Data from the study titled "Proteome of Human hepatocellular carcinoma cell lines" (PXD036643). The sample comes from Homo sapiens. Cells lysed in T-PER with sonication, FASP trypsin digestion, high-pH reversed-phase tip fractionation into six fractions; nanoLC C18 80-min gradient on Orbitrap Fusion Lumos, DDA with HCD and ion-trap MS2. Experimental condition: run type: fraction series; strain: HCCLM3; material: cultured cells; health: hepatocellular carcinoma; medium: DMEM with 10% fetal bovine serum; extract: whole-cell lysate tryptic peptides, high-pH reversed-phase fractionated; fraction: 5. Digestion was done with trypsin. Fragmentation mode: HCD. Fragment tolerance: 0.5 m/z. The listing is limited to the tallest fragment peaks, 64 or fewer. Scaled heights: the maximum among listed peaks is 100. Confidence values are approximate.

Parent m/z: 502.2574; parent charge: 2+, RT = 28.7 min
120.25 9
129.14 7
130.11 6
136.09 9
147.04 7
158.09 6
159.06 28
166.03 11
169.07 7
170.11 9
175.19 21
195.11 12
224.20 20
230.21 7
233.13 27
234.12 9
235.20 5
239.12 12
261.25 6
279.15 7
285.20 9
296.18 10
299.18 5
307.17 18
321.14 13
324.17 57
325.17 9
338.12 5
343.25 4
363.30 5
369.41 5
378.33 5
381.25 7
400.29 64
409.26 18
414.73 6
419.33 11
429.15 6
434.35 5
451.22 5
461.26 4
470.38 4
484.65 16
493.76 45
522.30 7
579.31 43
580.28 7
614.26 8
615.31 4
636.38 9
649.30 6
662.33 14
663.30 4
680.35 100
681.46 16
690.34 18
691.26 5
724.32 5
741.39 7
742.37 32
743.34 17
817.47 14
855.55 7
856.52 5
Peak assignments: {"y1 +R": 175.19, "y2 +Y": 338.12, "y3 +L": 451.22, "y4 +A": 522.30, "y5 +G": 579.31, "y6 +T": 680.35, "y7 +H": 817.47, "y7++": 409.26, "b2 +WH": 324.17, "y1-NH3": 158.09, "y2-NH3": 321.14, "y3-NH3": 434.35, "y7-H2O++": 400.29, "b2-NH3": 307.17, "a2": 296.18, "imm(Y)": 136.09, "y5 iso1": 580.28, "y6 iso1": 681.46}
Assignment: WHTGALYR
Probability correct: 0.99
Molecular formula: C47H66N14O11; Precursor mass error: -3.3 ppm; Protein match: Amino acid transporter heavy chain SLC3A2 (SLC3A2, P08195); Residues: 219-226; Taxon: Homo sapiens; Precursor neutral mass: 1002.500 Da; Specificity: one end was not made by the enzyme